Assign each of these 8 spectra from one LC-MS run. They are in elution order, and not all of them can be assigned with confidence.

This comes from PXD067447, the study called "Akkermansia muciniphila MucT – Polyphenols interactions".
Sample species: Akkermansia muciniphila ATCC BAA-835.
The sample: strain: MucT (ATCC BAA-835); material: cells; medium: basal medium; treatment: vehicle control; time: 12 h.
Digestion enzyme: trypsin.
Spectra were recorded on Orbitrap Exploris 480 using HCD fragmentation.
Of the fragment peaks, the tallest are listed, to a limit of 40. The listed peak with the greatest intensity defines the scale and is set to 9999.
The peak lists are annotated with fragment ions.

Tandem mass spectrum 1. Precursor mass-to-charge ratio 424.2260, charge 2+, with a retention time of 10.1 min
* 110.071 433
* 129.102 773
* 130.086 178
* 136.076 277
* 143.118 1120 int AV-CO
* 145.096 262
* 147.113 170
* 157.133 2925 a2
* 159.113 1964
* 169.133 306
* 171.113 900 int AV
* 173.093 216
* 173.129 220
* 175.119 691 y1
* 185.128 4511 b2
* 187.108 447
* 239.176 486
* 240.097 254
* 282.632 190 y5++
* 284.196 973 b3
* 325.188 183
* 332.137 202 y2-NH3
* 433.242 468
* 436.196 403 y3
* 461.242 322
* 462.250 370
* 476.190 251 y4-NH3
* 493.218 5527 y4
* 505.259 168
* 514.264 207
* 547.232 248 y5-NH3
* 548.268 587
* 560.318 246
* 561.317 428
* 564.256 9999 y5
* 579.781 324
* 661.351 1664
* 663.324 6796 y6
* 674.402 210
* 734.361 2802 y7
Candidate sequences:
1. LAVAGSC[+71.0371]R	0.75

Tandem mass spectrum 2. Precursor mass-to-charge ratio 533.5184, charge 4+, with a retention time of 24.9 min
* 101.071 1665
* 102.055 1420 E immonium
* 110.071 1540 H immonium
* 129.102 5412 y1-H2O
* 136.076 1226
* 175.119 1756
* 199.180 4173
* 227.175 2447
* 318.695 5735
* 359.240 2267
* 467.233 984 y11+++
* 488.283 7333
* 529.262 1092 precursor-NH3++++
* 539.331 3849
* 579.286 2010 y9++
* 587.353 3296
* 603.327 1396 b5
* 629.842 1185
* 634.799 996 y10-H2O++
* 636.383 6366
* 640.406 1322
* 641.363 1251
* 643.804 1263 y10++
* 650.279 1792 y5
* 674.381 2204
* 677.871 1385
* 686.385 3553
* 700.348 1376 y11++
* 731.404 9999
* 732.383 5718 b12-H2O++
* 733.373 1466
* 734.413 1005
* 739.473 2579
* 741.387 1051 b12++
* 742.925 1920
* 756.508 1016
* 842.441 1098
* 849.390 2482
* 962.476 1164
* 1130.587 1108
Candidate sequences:
1. AFRDLELEKELHEEAC[+71.0371]K	0.35

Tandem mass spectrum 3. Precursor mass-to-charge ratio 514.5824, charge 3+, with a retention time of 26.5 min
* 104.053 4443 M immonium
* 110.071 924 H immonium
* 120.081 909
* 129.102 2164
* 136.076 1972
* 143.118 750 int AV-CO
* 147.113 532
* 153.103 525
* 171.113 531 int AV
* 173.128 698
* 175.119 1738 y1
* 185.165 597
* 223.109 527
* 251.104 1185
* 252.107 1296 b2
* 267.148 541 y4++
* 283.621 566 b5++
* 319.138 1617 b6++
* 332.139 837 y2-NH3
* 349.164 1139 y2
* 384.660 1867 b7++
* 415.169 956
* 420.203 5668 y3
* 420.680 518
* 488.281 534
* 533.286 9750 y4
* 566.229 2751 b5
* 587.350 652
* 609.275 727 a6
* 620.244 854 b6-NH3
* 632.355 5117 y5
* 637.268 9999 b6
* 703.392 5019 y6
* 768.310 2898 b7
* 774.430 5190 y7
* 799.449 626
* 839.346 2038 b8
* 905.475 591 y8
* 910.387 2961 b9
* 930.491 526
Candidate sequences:
1. HNAENAMAAVLAC[+71.0371]R	0.90
Elemental formula: C62H104N22O20S2; Share of listed intensity explained: 84%; Backbone bonds with an ion: 10 of 13

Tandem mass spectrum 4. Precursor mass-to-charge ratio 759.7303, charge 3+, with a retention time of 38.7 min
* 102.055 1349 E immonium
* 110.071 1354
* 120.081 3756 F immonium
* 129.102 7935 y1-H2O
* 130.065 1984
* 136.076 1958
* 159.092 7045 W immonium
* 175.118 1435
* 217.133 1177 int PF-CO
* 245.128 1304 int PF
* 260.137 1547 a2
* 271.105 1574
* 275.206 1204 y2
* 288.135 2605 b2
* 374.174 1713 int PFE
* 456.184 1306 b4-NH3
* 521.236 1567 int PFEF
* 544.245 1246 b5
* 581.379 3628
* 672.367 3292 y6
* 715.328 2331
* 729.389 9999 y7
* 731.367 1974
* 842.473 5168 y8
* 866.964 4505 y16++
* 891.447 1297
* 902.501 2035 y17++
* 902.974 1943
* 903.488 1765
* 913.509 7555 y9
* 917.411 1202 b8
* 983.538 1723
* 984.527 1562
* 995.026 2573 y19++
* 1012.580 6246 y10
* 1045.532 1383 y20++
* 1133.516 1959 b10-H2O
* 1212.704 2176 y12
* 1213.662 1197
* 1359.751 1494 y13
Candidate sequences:
1. WTGQAPFEFSIVAIGPNGEKK at M+1	0.99
Elemental formula: C106H158N26O30; Share of listed intensity explained: 76%; Backbone bonds with an ion: 12 of 20

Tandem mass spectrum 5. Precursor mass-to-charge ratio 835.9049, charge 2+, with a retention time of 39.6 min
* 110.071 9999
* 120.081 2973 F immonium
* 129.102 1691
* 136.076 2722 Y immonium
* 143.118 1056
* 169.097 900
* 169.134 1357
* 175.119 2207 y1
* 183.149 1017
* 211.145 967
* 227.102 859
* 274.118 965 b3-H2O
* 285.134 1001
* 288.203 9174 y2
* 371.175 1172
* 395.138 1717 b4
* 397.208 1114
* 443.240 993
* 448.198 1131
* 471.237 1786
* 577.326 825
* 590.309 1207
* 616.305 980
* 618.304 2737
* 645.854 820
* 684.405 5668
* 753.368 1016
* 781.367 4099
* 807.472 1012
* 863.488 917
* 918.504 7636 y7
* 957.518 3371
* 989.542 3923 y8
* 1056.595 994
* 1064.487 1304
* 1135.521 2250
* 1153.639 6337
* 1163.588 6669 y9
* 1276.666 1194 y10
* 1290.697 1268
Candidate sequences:
1. GSFCIC[+71.0371]APLYQELR	0.40

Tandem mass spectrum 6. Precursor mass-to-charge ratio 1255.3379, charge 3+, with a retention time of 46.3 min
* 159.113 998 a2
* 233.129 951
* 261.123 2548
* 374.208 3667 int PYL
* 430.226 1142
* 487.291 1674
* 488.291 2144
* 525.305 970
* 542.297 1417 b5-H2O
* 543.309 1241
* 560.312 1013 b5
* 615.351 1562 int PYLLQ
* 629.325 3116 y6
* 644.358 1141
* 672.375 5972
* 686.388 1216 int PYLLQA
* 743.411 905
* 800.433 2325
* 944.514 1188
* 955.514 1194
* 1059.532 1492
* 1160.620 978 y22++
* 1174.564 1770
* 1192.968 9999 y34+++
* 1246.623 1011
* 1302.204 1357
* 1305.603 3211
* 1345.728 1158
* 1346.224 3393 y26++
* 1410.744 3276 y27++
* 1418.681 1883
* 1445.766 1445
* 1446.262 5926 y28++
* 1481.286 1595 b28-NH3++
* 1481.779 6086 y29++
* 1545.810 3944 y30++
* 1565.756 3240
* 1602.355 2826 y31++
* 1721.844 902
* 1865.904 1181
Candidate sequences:
1. SVPYLLQAAESGNLTAQ[+0.9840]GLLAFKYRDGLGVPQDAAK at M+1	0.75
2. SVPYLLQ[+0.9840]AAESGNLTAQGLLAFKYRDGLGVPQDAAK at M+1	0.05

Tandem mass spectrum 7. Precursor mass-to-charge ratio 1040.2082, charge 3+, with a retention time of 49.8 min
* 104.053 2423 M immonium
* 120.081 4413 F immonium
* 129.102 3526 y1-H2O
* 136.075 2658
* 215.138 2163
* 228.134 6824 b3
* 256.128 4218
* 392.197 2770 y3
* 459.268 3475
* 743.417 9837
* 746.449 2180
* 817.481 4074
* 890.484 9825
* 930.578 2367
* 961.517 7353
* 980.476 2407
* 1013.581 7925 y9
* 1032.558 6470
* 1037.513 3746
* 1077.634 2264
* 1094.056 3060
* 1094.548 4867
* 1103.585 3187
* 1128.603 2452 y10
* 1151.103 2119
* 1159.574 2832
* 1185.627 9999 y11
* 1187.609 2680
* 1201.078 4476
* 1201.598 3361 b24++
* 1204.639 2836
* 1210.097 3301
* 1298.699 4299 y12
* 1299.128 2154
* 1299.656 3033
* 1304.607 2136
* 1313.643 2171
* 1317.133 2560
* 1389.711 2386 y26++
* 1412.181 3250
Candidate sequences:
1. GAVIGDDPVFSKN[+0.9840]IASFTIGDPAQLLVNMK	0.70

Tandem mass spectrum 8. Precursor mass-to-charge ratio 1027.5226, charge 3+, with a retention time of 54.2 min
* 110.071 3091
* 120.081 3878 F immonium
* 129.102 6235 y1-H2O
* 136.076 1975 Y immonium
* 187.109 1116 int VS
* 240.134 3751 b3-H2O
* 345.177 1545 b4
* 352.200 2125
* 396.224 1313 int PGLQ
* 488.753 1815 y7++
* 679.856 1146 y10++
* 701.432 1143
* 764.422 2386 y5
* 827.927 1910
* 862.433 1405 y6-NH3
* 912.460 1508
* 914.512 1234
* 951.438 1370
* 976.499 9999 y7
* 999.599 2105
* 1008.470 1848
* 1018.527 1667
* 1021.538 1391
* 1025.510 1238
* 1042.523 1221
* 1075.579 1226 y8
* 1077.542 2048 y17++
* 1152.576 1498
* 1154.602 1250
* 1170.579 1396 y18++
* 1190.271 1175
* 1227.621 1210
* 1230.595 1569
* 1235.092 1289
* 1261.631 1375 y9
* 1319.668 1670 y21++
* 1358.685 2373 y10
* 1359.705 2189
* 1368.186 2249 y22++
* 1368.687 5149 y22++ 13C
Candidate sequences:
1. GTVSPGLQWALYEGDFPWVPDFRQWK at M+1	0.80
2. GTVSPGLQ[+0.9840]WALYEGDFPWVPDFRQWK	0.10
A deamidated peptide is hard to tell from a heavier isotope of the unmodified one.